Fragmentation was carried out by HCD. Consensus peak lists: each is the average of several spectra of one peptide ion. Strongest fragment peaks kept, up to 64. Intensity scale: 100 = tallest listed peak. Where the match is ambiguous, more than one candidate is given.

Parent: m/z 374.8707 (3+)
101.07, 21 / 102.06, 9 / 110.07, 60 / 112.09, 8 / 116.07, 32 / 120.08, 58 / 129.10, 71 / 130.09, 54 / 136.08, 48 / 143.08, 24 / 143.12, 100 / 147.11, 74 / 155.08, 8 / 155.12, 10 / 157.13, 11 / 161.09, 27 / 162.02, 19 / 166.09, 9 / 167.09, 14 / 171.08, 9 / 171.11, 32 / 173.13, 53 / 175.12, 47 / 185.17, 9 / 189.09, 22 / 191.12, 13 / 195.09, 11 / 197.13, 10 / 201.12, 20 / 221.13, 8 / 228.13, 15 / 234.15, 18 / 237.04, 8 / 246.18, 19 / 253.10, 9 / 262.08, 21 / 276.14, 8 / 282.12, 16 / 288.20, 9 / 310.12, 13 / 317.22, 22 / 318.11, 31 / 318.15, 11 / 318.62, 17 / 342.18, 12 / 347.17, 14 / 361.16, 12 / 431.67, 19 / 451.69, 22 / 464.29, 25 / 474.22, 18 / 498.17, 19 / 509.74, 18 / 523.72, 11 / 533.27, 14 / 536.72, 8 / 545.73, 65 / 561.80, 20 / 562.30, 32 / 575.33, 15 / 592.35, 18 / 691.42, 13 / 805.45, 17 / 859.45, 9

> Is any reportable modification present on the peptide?
Yes. The peptide carries the following: oxidation on M3.

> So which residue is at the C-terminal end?
K, that is, lysine.

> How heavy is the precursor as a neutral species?
1121.590 Da, found by subtracting 1.00728 from the m/z and multiplying the difference by 3.

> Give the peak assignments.
147.11	y1
246.18	y2
317.22	y3
464.29	y4
592.35	y5
691.42	y6
805.45	y7
171.11	b2
318.15	b3
129.10	y1-H2O
130.09	y1-NH3
143.12	a2
561.80	prec²⁺
342.18	internal NVQ
347.17	internal QFA
361.16	internal M(+15.99)NV
101.07	Imm-Q
120.08	Imm-F

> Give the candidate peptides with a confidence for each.
GLM(+15.99)NVQFAVK, 99%

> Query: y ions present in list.
y1, y2, y3, y4, y5, y6 and y7.

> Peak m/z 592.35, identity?
The peak at m/z 592.35 is assigned to y5, which represents the last 5 residues (QFAVK), charge 1+.